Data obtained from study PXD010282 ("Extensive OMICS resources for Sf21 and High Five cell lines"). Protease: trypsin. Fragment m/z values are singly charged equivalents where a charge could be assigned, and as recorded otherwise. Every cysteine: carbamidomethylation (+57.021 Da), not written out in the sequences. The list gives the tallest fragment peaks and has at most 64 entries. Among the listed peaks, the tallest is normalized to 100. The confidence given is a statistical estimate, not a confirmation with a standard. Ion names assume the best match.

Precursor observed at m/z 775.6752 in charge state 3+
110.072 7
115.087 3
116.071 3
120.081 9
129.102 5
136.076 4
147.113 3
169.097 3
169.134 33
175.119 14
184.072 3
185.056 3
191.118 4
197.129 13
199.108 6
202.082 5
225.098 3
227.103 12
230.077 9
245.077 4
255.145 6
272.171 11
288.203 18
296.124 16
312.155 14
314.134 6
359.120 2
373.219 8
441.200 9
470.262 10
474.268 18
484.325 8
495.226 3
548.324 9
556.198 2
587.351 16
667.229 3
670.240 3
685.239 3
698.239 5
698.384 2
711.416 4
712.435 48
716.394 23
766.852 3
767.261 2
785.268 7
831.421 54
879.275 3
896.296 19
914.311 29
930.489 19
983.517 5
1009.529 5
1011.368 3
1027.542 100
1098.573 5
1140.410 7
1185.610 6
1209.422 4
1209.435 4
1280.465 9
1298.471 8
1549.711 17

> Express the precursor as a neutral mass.
(m/z − 1.00728) × 3 = 2324.004 Da.

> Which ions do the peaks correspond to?
| m/z | ion |
|---|---|
| 110.072 | imm H |
| 169.097 | int AP |
| 169.134 | int PV-CO |
| 175.119 | y1 |
| 197.129 | int PV |
| 199.108 | int TP |
| 202.082 | a2 |
| 225.098 | int SH |
| 227.103 | int EP |
| 230.077 | b2 |
| 245.077 | int DE |
| 255.145 | y2-NH3 |
| 272.171 | y2 |
| 296.124 | int SEP-H2O |
| 312.155 | int PVD |
| 314.134 | int SEP |
| 359.120 | b3 |
| 373.219 | y3 |
| 441.200 | int PVDE |
| 474.268 | y4 |
| 587.351 | y5 |
| 670.240 | a6 |
| 698.239 | b6 |
| 698.384 | y6-H2O |
| 716.394 | y6 |
| 767.261 | b7-H2O |
| 785.268 | b7 |
| 831.421 | y7 |
| 896.296 | b8-H2O |
| 914.311 | b8 |
| 930.489 | y8 |
| 1009.529 | y9-H2O |
| 1011.368 | b9 |
| 1027.542 | y9 |
| 1098.573 | y10 |
| 1140.410 | b10 |
| 1185.610 | y11 |
| 1209.435 | b11-H2O |
| 1280.465 | b12-H2O |
| 1298.471 | b12 |

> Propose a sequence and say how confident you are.
NDEDSHSEPESAPVDELTTPR (confidence 0.99)

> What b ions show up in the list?
b2, b3, b6, b7, b8, b9, b10 and b12.

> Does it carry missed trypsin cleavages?
No site was missed.